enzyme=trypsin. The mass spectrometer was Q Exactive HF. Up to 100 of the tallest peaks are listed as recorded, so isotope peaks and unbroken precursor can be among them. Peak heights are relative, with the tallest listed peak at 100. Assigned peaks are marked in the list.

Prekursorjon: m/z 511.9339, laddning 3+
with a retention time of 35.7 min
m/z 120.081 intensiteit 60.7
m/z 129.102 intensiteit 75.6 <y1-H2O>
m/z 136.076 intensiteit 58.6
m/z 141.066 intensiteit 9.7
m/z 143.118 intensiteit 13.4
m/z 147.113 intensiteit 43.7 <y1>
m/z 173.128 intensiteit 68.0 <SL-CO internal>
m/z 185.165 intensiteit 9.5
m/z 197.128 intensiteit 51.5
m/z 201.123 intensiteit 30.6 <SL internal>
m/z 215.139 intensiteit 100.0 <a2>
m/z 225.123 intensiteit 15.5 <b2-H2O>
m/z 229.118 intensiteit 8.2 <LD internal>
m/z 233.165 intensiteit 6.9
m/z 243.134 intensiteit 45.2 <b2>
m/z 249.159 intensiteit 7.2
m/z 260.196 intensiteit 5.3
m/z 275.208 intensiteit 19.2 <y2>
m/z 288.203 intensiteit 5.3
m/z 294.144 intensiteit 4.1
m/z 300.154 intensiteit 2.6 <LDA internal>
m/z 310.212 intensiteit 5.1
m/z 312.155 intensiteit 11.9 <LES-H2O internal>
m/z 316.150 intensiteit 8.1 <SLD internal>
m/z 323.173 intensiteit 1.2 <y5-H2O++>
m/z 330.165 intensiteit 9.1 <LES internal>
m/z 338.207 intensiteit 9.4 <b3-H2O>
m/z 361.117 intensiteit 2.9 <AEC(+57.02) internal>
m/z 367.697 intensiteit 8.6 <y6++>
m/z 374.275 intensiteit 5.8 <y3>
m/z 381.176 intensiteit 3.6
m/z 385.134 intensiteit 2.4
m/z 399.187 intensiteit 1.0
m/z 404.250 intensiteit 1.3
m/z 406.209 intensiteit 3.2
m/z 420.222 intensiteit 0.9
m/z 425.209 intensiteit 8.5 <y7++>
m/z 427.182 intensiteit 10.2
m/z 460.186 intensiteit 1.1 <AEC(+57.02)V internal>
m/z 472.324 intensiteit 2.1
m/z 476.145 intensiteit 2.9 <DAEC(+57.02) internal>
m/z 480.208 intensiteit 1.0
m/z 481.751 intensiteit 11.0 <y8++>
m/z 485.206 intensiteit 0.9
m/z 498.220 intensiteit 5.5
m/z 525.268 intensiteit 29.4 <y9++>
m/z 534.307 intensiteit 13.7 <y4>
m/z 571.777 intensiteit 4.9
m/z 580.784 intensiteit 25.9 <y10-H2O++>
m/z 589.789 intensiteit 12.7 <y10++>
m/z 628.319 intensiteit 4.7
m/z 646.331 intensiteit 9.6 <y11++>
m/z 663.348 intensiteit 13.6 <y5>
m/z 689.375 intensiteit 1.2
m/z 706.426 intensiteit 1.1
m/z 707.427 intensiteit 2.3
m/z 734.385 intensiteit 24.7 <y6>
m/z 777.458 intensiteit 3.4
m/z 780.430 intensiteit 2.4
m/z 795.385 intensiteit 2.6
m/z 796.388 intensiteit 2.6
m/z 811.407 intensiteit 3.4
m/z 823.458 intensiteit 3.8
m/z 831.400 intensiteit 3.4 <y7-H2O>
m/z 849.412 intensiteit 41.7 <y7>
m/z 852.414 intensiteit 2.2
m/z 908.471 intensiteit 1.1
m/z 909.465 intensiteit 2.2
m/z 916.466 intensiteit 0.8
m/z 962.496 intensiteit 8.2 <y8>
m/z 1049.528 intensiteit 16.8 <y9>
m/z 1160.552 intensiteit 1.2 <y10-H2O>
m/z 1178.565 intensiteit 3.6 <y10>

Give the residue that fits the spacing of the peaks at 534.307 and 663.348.
Gap 129.041: glutamate (E), residue mass 129.043.

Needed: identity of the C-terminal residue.
K, that is, lysine.

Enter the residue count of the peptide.
A total of 13 residues.

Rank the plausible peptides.
ELLESLDAEC(+57.02)VKK (prob. 99%)